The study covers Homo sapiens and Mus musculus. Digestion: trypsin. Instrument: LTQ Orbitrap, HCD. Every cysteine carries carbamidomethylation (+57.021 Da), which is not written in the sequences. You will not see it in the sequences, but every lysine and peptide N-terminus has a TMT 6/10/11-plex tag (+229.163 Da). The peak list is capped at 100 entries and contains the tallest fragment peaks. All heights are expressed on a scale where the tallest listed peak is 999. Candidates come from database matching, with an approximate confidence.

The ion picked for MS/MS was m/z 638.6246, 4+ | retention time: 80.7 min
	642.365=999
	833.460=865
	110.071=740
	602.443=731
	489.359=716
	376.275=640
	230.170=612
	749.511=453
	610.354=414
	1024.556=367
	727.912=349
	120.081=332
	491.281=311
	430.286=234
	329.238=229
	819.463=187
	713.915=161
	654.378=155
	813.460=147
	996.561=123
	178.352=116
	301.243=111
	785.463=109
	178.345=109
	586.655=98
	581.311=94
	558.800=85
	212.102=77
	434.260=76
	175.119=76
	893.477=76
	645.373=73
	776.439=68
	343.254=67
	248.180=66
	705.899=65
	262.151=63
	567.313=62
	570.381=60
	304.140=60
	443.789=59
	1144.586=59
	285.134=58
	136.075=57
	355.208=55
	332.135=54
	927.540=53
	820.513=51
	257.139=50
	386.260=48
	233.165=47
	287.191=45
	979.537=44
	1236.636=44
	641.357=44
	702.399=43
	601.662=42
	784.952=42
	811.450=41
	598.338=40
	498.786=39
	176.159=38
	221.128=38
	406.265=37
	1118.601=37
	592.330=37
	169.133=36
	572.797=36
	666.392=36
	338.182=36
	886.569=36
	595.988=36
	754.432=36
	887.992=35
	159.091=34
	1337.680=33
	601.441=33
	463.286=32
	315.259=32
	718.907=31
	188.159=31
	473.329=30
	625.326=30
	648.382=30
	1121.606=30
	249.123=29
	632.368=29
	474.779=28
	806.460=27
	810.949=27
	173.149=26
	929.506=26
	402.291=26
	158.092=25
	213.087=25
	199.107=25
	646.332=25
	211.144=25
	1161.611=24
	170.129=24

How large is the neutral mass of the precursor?
Neutral mass: 2550.469 Da; formula: (m/z − 1.00728) × 4.

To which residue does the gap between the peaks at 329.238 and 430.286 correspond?
gap=101.048; residue=threonine (T); residue mass=101.048

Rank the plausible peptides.
VTPDPTRPLTFPNHFILK
Assignment confidence: 0.99

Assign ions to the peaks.
376.275 = y1; 489.359 = y2; 602.443 = y3; 749.511 = y4; 886.569 = y5; 443.789 = y5^2; 329.238 = b1; 430.286 = b2; 642.365 = b4; 996.561 = b7; 498.786 = b7^2; 654.378 = b10^2; 727.912 = b11^2; 776.439 = b12^2; 833.460 = b13^2; 601.662 = b14^3; 979.537 = b7-17; 645.373 = b10-18^2; 718.907 = b11-18^2; 893.477 = b14-17^2; 301.243 = a1; 402.291 = a2; 199.107 = TP internal; 211.144 = PL internal; 212.102 = PN internal; 213.087 = PD internal; 221.128 = TF-28 internal; 249.123 = TF internal; 257.139 = HF-28 internal; 285.134 = HF internal; 355.208 = PTR internal; 666.392 = PTRPLT internal; 110.071 = immonium H; 120.081 = immonium F; 230.170 = cleaved tag